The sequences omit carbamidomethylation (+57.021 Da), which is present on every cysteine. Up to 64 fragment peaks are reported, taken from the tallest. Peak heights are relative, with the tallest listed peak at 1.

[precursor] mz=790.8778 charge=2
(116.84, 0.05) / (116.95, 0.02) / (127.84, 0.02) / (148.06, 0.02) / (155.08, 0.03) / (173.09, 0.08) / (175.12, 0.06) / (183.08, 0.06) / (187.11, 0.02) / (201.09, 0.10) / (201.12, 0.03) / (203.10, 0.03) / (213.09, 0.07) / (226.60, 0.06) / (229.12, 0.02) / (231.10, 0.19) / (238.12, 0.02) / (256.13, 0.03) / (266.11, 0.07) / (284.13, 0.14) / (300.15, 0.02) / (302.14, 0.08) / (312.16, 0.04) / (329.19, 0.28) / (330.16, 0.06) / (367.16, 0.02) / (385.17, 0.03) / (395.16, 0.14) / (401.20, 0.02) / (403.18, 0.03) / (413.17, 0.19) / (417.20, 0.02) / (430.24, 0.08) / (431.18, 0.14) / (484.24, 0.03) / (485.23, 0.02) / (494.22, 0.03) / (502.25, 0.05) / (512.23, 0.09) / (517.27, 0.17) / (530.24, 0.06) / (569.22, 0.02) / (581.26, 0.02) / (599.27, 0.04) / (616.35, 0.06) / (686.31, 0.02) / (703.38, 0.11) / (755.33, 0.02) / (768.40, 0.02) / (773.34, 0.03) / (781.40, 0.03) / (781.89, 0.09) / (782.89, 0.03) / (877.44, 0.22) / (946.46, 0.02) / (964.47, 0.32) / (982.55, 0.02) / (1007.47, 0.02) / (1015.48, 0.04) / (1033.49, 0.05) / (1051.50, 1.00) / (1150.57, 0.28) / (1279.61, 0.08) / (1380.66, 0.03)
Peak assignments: 1150.57 = y11, 413.17 = b4-H2O, 284.13 = b3-H2O, 431.18 = b4, 201.09 = b2, 173.09 = a2, 1279.61 = y12, 302.14 = b3, 183.08 = b2-H2O, 403.18 = a4, 201.12 = y2-NH3, 1380.66 = y13, 300.15 = internal EGL
Suggested sequence: EATEEGLISSSQMAK
Confidence in the match: tentative
Not ruled out: nothing close
Measured neutral mass: 1579.741 Da

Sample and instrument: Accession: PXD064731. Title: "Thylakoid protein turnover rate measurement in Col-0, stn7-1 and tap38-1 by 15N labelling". This sample is of Arabidopsis thaliana origin. Sample conditions: strain: Col-0; genotype: wild type; treatment: 15N metabolic labelling. Peptides were generated by digestion with trypsin. MS2 spectra: HCD, acquired on Orbitrap Exploris 240.